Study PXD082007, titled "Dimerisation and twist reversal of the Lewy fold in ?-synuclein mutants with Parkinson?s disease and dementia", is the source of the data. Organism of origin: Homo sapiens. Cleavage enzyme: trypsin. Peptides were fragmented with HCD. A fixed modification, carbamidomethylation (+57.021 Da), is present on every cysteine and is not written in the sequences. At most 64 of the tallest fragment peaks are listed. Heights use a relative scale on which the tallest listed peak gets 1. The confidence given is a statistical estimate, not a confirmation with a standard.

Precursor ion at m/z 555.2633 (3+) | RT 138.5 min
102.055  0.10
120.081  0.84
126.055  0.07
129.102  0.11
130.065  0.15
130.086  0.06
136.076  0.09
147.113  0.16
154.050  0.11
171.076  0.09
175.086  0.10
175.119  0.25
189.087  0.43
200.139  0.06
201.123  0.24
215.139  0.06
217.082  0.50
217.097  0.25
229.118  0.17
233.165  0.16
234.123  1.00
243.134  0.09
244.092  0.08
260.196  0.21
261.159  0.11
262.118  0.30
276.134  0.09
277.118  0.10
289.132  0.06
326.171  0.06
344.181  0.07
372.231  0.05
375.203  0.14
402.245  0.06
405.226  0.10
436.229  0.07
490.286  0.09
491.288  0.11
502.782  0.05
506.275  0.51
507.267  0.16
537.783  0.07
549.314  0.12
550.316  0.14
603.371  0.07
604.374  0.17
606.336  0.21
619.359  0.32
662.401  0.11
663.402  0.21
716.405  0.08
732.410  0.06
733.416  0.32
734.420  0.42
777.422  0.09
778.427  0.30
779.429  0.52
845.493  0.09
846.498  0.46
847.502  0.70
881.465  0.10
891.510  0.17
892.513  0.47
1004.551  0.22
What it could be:
- AGDMENAENILTVMR (0.90)
Chemical formula: C67H114N20O25S2
Bond coverage: 5 of 14
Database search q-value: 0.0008
From protein: Leucine-rich PPR motif-containing protein, mitochondrial (LRPPRC, P42704)
Organism: Homo sapiens
Precursor neutral mass: 1662.768 Da
Residues the ladder does not order: A1-D3, M4-I10, V13-M14
Peak labels:
- y1, 175.119
- y3, 405.226
- y4, 506.275
- y5, 619.359
- b3, 244.092
- y2-NH3, 289.132
- immonium E, 102.055
Apparently also in the isolation window: NFLELTELK [z=2] - y1 147.113, y2 260.196, b2 262.118, b3 375.203, y4 490.286, y5 603.371, y6 732.410, y7 845.493